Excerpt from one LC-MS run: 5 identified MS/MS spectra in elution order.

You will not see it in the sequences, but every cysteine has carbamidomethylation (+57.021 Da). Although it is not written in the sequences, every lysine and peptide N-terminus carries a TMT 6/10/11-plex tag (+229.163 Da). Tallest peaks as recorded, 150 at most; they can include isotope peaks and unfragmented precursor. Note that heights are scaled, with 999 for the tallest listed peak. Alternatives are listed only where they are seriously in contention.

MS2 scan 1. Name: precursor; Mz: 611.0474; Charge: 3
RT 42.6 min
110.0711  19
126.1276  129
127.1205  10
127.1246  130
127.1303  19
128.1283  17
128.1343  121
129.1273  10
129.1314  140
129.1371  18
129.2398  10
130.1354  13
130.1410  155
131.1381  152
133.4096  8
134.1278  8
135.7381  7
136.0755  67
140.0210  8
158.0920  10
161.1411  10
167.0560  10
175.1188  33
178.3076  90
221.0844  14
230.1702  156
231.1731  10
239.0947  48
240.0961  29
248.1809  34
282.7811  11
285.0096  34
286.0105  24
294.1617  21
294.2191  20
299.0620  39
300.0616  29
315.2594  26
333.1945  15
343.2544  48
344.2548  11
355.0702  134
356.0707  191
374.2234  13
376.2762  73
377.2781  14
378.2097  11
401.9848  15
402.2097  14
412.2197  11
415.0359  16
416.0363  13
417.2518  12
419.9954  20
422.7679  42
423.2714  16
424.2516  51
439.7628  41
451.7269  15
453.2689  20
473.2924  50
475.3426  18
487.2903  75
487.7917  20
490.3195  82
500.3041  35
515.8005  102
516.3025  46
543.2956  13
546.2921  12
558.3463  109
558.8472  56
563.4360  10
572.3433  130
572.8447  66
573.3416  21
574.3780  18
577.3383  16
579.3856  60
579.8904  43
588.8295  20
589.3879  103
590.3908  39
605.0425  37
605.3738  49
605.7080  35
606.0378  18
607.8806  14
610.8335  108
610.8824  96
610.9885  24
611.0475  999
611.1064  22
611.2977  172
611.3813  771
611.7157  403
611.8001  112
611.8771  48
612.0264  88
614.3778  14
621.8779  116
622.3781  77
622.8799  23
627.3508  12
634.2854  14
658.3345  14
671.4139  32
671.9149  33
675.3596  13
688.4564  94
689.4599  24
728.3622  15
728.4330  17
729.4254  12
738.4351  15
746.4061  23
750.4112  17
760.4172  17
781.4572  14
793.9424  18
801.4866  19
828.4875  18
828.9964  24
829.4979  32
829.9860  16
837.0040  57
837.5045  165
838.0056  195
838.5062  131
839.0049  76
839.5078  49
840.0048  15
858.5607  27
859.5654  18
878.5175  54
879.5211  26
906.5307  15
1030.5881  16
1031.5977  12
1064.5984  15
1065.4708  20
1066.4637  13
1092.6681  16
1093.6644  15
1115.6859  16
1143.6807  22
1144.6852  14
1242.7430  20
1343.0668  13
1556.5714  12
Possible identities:
  KQEEGIVVNK, probability 99%
Formula: C73[13C]12H146N17[15N]3O23
Precursor mass error: +1.1 ppm
Cleavages seen: 8 of 9
Neutral mass: 1830.120 Da
Residues the ladder does not order: Q2-E3
Labelled peaks:
mz,ion
126.1276,tag reporter
127.1205,tag reporter
127.1246,tag reporter
127.1303,tag reporter
128.1283,tag reporter
128.1343,tag reporter
129.1273,tag reporter
129.1314,tag reporter
129.1371,tag reporter
130.1354,tag reporter
130.1410,tag reporter
131.1381,tag reporter
230.1702,intact tag
231.1731,intact tag 13C
294.2191,b1++
376.2762,y1
377.2781,y1 13C
422.7679,b3++
423.2714,b3++ 13C
473.2924,y2-NH3
487.2903,b4++
487.7917,b4++ 13C
490.3195,y2
515.8005,b5++
516.3025,b5++ 13C
572.3433,b6++
572.8447,b6++ 13C
573.3416,b6++ 13C2
589.3879,y3
590.3908,y3 13C
605.0425,prec-H2O+++
605.3738,prec-NH3+++
605.7080,prec-NH3+++ 13C
606.0378,prec-NH3+++ 13C2
611.0475,prec+++
611.3813,prec+++ 13C
611.7157,prec+++ 13C2
621.8779,b7++
622.3781,b7++ 13C
622.8799,b7++ 13C2
671.4139,b8++
671.9149,b8++ 13C
688.4564,y4
689.4599,y4 13C
728.4330,b9++
858.5607,y6
859.5654,y6 13C
1030.5881,b5
1031.5977,b5 13C
1115.6859,a6
1143.6807,b6
1144.6852,b6 13C
1242.7430,b7

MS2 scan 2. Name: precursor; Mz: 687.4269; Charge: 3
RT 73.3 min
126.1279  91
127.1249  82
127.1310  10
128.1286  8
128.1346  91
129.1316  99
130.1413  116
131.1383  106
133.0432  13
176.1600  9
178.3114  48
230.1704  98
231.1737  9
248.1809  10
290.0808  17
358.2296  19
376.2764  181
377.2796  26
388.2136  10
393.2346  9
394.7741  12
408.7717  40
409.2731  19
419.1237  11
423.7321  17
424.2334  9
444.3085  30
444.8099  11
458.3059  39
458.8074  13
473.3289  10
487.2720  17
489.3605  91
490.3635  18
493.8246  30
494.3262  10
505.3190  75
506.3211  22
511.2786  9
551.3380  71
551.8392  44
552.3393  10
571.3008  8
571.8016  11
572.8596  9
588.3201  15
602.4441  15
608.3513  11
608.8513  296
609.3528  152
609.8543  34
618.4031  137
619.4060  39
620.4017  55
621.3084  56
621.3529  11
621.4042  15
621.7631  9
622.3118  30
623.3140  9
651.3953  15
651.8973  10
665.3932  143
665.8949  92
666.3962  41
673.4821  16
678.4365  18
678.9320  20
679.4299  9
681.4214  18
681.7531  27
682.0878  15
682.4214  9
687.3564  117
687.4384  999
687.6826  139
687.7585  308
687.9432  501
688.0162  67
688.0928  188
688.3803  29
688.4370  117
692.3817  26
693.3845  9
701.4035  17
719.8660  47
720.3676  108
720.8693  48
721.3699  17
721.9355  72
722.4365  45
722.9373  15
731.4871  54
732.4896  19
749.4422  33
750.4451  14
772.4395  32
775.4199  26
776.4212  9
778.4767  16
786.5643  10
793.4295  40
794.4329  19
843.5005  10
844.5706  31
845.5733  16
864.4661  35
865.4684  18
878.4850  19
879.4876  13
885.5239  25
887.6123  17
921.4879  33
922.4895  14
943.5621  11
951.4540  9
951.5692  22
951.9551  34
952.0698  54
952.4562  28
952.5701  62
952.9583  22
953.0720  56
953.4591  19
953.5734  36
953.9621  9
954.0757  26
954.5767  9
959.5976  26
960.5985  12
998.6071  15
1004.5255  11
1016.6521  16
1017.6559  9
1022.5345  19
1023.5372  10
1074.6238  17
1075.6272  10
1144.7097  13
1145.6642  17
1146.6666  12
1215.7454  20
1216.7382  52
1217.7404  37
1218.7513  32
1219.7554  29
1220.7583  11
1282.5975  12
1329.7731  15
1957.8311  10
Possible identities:
  KTQVADDLILEK, probability 99%
Formula: C84[13C]12H165N18[15N]3O27
Precursor mass error: +4.4 ppm
Cleavages seen: 9 of 11
Neutral mass: 2059.259 Da
Residues the ladder does not order: K1-Q3
Labelled peaks:
mz,ion
126.1279,tag reporter
127.1249,tag reporter
127.1310,tag reporter
128.1286,tag reporter
128.1346,tag reporter
129.1316,tag reporter
130.1413,tag reporter
131.1383,tag reporter
230.1704,intact tag
231.1737,intact tag 13C
376.2764,y1
377.2796,y1 13C
408.7717,b3++
409.2731,b3++ 13C
458.3059,b4++
458.8074,b4++ 13C
493.8246,b5++
494.3262,b5++ 13C
505.3190,y2
506.3211,y2 13C
551.3380,b6++
551.8392,b6++ 13C
552.3393,b6++ 13C2
608.8513,b7++
609.3528,b7++ 13C
609.8543,b7++ 13C2
618.4031,y3
619.4060,y3 13C
665.3932,b8++
665.8949,b8++ 13C
666.3962,b8++ 13C2
681.4214,prec-H2O+++
681.7531,prec-NH3+++
682.0878,prec-NH3+++ 13C
682.4214,prec-NH3+++ 13C2
721.9355,b9++
722.4365,b9++ 13C
722.9373,b9++ 13C2
731.4871,y4
732.4896,y4 13C
778.4767,b10++
844.5706,y5
845.5733,y5 13C
959.5976,y6
960.5985,y6 13C
1074.6238,y7
1075.6272,y7 13C
1145.6642,y8
1146.6666,y8 13C
1329.7731,b8

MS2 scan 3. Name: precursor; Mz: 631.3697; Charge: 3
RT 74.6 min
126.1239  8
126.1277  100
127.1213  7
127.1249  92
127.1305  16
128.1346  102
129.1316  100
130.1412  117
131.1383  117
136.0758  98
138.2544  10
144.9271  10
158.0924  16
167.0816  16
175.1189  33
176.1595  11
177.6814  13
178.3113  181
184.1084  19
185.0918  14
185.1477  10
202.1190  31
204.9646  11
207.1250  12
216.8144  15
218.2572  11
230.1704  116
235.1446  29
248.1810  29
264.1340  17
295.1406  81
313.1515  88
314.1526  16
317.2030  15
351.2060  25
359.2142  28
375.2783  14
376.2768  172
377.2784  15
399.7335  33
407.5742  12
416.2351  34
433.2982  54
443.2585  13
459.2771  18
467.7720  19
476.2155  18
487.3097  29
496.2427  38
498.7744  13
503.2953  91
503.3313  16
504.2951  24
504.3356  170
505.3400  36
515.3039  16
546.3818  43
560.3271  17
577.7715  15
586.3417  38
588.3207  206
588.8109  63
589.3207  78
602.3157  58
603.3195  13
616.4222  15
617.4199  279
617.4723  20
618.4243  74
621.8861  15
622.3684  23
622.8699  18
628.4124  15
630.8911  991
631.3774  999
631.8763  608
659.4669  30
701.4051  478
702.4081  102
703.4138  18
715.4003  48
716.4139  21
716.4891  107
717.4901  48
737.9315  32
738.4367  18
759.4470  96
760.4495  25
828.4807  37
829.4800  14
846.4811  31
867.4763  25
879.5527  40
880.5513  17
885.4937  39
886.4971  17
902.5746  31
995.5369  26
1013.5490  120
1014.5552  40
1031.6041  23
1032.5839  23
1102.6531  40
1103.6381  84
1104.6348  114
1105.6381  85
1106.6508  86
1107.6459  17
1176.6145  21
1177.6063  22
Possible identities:
  SAAELPSQYVLQK, probability 99%
Formula: C80[13C]8H144N18[15N]2O25
Precursor mass error: +2.8 ppm
Cleavages seen: 10 of 12
Neutral mass: 1891.087 Da
Residues the ladder does not order: P6-S7
Labelled peaks:
mz,ion
126.1239,tag reporter
126.1277,tag reporter
127.1213,tag reporter
127.1249,tag reporter
127.1305,tag reporter
128.1346,tag reporter
129.1316,tag reporter
130.1412,tag reporter
131.1383,tag reporter
136.0758,imm(Y)
167.0816,internal PS-H2O
185.0918,internal PS
230.1704,intact tag
295.1406,internal PSQ-H2O
313.1515,internal PSQ
314.1526,internal PSQ 13C
317.2030,b1
376.2768,y1
377.2784,y1 13C
459.2771,b3
476.2155,internal PSQY
487.3097,y2-NH3
504.3356,y2
505.3400,y2 13C
560.3271,a4
588.3207,b4
589.3207,b4 13C
617.4199,y3
618.4243,y3 13C
701.4051,b5
702.4081,b5 13C
703.4138,b5 13C2
716.4891,y4
717.4901,y4 13C
867.4763,b7-H2O
879.5527,y5
880.5513,y5 13C
885.4937,b7
886.4971,b7 13C
995.5369,b8-H2O
1013.5490,b8
1014.5552,b8 13C
1176.6145,b9

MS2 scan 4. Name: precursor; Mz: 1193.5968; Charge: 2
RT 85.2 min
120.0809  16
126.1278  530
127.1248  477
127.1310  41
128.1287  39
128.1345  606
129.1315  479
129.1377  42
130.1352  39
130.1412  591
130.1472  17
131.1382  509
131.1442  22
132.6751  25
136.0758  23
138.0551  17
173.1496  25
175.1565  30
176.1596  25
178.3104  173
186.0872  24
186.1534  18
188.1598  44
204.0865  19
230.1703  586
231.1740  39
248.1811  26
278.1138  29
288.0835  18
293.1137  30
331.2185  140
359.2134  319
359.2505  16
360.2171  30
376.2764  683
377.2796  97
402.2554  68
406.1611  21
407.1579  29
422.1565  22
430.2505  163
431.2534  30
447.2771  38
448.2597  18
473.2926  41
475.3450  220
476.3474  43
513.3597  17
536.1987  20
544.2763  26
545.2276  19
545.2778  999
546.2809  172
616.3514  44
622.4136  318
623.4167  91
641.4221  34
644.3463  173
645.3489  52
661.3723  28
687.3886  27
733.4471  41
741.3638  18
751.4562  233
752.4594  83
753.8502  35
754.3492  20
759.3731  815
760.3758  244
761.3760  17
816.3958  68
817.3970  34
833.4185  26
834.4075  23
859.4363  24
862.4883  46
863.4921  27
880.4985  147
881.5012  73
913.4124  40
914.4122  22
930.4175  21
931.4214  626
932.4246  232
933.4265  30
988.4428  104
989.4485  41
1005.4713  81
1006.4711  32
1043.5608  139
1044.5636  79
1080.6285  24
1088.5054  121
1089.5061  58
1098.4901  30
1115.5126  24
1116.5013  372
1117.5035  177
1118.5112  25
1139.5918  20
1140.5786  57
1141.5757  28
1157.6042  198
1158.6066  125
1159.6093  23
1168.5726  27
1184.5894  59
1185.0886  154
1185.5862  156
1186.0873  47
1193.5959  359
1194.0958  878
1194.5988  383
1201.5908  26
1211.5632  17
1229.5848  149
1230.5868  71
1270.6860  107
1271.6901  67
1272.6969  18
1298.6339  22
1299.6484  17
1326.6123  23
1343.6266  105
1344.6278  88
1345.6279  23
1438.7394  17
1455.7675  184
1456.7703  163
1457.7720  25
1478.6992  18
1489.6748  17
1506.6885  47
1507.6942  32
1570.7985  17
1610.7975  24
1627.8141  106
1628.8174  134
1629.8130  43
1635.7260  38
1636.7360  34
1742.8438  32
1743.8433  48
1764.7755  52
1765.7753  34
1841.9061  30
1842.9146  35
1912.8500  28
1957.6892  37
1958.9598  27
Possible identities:
  EADVDGDGQINYEEFVK, probability 99%
Formula: C99[13C]8H162N22[15N]2O37
Precursor mass error: +2.0 ppm
Cleavages seen: 16 of 16
Neutral mass: 2385.179 Da
Residues the ladder does not order: none
Labelled peaks:
mz,ion
120.0809,imm(F)
126.1278,tag reporter
127.1248,tag reporter
127.1310,tag reporter
128.1287,tag reporter
128.1345,tag reporter
129.1315,tag reporter
129.1377,tag reporter
130.1352,tag reporter
130.1412,tag reporter
130.1472,tag reporter
131.1382,tag reporter
131.1442,tag reporter
136.0758,imm(Y)
186.0872,internal GQ
230.1703,intact tag
231.1740,intact tag 13C
278.1138,internal NY
288.0835,internal DGD
293.1137,internal YE
331.2185,a1
359.2134,b1
359.2505,y1-NH3
360.2171,b1 13C
376.2764,y1
377.2796,y1 13C
402.2554,a2
406.1611,internal EEF
407.1579,internal NYE
422.1565,internal YEE
430.2505,b2
431.2534,b2 13C
475.3450,y2
476.3474,y2 13C
536.1987,internal NYEE
545.2778,b3
546.2809,b3 13C
616.3514,a4
622.4136,y3
623.4167,y3 13C
644.3463,b4
645.3489,b4 13C
733.4471,y4-H2O
741.3638,b5-H2O
751.4562,y4
752.4594,y4 13C
759.3731,b5
760.3758,b5 13C
761.3760,b5 13C2
816.3958,b6
817.3970,b6 13C
862.4883,y5-H2O
863.4921,y5-H2O 13C
880.4985,y5
881.5012,y5 13C
913.4124,b7-H2O
914.4122,b7-H2O 13C
931.4214,b7
932.4246,b7 13C
933.4265,b7 13C2
988.4428,b8
989.4485,b8 13C
1043.5608,y6
1044.5636,y6 13C
1088.5054,a9
1089.5061,a9 13C
1098.4901,b9-H2O
1116.5013,b9
1117.5035,b9 13C
1118.5112,b9 13C2
1139.5918,y7-H2O
1140.5786,y7-NH3
1141.5757,y7-NH3 13C
1157.6042,y7
1158.6066,y7 13C
1159.6093,y7 13C2
1184.5894,prec-H2O++
1185.0886,prec-NH3++
1185.5862,prec-NH3++ 13C
1186.0873,prec-NH3++ 13C2
1193.5959,prec++
1194.0958,prec++ 13C
1194.5988,prec++ 13C2
1201.5908,a10
1229.5848,b10
1230.5868,b10 13C
1270.6860,y8
1271.6901,y8 13C
1272.6969,y8 13C2
1326.6123,b11-NH3
1343.6266,b11
1344.6278,b11 13C
1345.6279,b11 13C2
1438.7394,y10-NH3
1455.7675,y10
1456.7703,y10 13C
1457.7720,y10 13C2
1478.6992,a12
1489.6748,b12-NH3
1506.6885,b12
1507.6942,b12 13C
1570.7985,y11
1610.7975,y12-NH3
1627.8141,y12
1628.8174,y12 13C
1629.8130,y12 13C2
1635.7260,b13
1636.7360,b13 13C
1742.8438,y13
1743.8433,y13 13C
1764.7755,b14
1765.7753,b14 13C
1841.9061,y14
1842.9146,y14 13C

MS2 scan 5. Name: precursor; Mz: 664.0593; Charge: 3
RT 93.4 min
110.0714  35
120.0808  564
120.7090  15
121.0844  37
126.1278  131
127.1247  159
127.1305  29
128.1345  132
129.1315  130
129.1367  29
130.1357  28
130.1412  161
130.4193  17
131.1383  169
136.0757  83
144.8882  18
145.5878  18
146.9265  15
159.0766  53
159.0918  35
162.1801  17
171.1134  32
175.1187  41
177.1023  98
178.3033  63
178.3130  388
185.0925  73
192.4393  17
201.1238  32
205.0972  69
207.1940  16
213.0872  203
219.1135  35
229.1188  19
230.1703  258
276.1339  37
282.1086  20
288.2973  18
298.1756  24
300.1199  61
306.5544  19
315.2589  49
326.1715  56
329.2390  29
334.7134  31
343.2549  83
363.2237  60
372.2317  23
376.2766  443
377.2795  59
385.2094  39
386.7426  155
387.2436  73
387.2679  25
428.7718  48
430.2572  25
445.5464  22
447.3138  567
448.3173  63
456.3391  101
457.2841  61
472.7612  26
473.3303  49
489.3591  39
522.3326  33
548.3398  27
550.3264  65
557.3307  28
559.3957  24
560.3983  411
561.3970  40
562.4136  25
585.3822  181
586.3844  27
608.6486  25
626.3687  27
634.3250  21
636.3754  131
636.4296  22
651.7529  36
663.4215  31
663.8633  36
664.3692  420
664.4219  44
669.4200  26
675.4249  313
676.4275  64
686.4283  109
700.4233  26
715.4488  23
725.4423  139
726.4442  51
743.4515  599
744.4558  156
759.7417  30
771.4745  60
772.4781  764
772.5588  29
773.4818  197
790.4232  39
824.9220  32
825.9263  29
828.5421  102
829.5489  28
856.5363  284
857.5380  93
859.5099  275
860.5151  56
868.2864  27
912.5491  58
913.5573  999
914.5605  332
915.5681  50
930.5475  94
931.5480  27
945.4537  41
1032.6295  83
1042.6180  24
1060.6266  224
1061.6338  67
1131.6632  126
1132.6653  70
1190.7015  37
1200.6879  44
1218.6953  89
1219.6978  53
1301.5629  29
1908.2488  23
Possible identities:
  IIETGIGFASPDLAK, probability 99%
Formula: C86[13C]8H154N18[15N]2O26
Precursor mass error: +0.4 ppm
Cleavages seen: 14 of 14
Neutral mass: 1989.156 Da
Residues the ladder does not order: none
Labelled peaks:
mz,ion
120.0808,imm(F)
121.0844,imm(F) 13C
126.1278,tag reporter
127.1247,tag reporter
127.1305,tag reporter
128.1345,tag reporter
129.1315,tag reporter
129.1367,tag reporter
130.1357,tag reporter
130.1412,tag reporter
131.1383,tag reporter
159.0766,internal TG
171.1134,internal GI
177.1023,internal GF-CO
185.0925,internal SP
201.1238,internal DL-CO
205.0972,internal GF
213.0872,internal PD
219.1135,internal FA
229.1188,internal DL
230.1703,intact tag
276.1339,internal GFA
282.1086,internal SPD-H2O
300.1199,internal SPD
315.2589,a1
326.1715,internal PDL
343.2549,b1
376.2766,y1
377.2795,y1 13C
386.7426,y5++
387.2436,y5++ 13C
430.2572,y6++
447.3138,y2
448.3173,y2 13C
456.3391,b2
560.3983,y3
561.3970,y3 13C
585.3822,b3
586.3844,b3 13C
675.4249,y4
676.4275,y4 13C
686.4283,b4
725.4423,b5-H2O
726.4442,b5-H2O 13C
743.4515,b5
744.4558,b5 13C
772.4781,y5
773.4818,y5 13C
828.5421,a6
829.5489,a6 13C
856.5363,b6
857.5380,b6 13C
859.5099,y6
860.5151,y6 13C
913.5573,b7
914.5605,b7 13C
915.5681,b7 13C2
930.5475,y7
931.5480,y7 13C
1032.6295,a8
1042.6180,b8-H2O
1060.6266,b8
1061.6338,b8 13C
1131.6632,b9
1132.6653,b9 13C
1190.7015,a10
1200.6879,b10-H2O
1218.6953,b10
1219.6978,b10 13C

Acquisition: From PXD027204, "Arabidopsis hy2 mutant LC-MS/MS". The sample was sourced from Arabidopsis thaliana. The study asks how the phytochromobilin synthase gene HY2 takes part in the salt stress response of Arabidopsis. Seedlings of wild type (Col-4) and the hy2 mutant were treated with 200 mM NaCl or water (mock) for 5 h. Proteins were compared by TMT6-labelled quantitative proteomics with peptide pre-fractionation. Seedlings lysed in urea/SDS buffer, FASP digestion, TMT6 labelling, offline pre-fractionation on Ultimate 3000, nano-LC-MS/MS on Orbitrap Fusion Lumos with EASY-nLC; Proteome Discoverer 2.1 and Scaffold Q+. Sample details: strain: Col-4; material: seedlings; genotype: wild type; medium: half-strength Murashige and Skoog, 1% sucrose, agar; fraction: 5. The sample was digested using trypsin. The spectra come from Orbitrap Fusion Lumos, and fragmentation was by HCD.